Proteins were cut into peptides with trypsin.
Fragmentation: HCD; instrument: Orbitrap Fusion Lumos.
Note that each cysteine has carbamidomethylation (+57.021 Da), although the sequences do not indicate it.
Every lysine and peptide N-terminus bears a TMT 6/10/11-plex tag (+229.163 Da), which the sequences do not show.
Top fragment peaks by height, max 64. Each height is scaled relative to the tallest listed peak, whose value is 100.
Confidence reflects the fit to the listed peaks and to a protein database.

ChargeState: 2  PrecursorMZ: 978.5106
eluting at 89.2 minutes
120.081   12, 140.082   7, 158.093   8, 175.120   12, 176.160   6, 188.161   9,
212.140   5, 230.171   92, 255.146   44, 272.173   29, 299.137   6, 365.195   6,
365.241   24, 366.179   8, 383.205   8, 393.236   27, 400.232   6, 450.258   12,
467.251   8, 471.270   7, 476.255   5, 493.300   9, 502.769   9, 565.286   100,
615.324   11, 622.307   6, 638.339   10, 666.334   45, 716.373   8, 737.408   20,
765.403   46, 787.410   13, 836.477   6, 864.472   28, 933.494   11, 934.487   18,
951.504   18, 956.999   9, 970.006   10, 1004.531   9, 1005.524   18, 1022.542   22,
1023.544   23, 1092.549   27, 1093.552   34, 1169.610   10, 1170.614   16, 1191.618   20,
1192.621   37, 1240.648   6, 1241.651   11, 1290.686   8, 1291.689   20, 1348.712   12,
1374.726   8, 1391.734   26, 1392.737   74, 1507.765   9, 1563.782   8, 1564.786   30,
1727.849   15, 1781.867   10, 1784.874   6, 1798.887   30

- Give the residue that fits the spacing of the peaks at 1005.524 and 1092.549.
  Spacing 87.025 -> serine (S), residue mass 87.032.

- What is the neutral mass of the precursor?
  Neutral mass: 1955.007 Da; formula: (m/z − 1.00728) × 2.

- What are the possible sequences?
  YGDTVVSAFATGSAQPR
Posterior probability: 0.99

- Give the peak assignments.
  565.286 → b3
230.171 → tag ion
765.403 → b5
666.334 → b4
255.146 → y2-NH3
1093.552 → y11+i
272.173 → y2
864.472 → b6
1092.549 → y11
393.236 → b1
1391.734 → y14
365.241 → a1
1023.544 → b8+i
1022.542 → b8
737.408 → a5
1191.618 → y12
934.487 → y9
1005.524 → y10
951.504 → b7
787.410 → y8
175.120 → y1
450.258 → b2
120.081 → imm(F)
615.324 → y6
933.494 → b7-H2O
1169.610 → b9
638.339 → a4
1004.531 → b8-H2O
1290.686 → y13
158.093 → y1-NH3
1563.782 → y16
716.373 → y7
383.205 → y3-NH3
471.270 → y4
836.477 → a6
1240.648 → b10
400.232 → y3

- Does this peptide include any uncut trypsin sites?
  Count: 0.